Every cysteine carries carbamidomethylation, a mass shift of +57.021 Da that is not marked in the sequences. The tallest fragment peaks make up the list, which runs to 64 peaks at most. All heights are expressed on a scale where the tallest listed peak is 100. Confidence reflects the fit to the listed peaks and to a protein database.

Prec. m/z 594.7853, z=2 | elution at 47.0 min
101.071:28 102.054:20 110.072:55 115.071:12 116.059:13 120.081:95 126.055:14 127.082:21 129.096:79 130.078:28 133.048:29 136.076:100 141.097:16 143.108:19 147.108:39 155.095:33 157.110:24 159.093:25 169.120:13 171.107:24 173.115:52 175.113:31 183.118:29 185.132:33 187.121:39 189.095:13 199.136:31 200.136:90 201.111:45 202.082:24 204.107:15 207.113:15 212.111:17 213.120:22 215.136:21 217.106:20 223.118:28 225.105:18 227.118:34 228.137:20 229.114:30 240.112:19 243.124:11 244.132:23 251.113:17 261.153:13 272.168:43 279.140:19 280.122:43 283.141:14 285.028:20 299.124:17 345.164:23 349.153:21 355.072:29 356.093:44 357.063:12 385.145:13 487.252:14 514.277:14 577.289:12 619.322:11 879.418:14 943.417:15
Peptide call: unidentified

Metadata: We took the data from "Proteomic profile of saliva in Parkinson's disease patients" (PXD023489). The specimen is from Homo sapiens. The digest was prepared with trypsin. MS/MS acquired on Q Exactive.